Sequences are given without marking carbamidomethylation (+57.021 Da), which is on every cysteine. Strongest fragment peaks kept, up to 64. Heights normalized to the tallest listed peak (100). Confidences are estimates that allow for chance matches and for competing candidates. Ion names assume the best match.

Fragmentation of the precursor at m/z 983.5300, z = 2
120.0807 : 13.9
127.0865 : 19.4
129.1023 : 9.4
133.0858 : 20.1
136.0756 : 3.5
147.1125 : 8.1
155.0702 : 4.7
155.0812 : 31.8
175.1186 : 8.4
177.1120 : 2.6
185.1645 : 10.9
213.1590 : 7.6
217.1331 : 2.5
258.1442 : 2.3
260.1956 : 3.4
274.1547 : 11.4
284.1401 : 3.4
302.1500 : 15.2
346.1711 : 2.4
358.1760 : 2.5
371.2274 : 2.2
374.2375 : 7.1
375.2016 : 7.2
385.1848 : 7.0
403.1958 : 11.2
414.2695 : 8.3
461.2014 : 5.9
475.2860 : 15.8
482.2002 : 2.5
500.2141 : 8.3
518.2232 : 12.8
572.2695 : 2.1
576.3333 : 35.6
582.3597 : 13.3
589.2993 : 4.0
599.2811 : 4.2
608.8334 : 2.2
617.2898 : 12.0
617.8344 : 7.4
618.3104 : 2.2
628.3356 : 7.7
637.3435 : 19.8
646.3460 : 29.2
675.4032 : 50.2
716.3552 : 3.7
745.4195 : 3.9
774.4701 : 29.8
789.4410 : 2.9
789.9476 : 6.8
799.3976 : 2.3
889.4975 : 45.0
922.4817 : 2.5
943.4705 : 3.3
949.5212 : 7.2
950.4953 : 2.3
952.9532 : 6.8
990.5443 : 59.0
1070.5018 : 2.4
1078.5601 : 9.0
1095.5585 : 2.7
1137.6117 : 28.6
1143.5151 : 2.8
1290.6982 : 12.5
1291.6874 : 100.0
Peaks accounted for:
| m/z | ion |
|---|---|
| 147.1125 | y_1 +K |
| 260.1956 | y_2 +L |
| 374.2375 | y_3 +N |
| 475.2860 | y_4 +T |
| 576.3333 | y_5 +T |
| 675.4032 | y_6 +V |
| 774.4701 | y_7 +V |
| 889.4975 | y_8 +D |
| 990.5443 | y_9 +T |
| 1137.6117 | y_10 +F |
| 617.8344 | y_11++ +P |
| 129.1023 | y_1-H2O |
| 608.8334 | y_11-H2O++ |
| 127.0865 | int. GP-CO |
| 155.0812 | int. GP |
| 302.1500 | int. GPF |
| 403.1958 | int. GPFT |
| 461.2014 | int. PFTD |
| 120.0807 | immonium F |
Interpretation: (+43.01)-DLKFKGPFTDVVTTNLK
Confidence: 0.98
PTMs: carbamylation on the N-terminus | Precursor error: -5.9 ppm | Backbone bonds with an ion: 11 of 16 | Protein's organism: Homo sapiens

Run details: The sample originates from Homo sapiens. The sample: run type: fraction series; strain: HEK293; material: cells; dose: 250 µg peptide; fraction: 05. How were the ions fragmented? By HCD.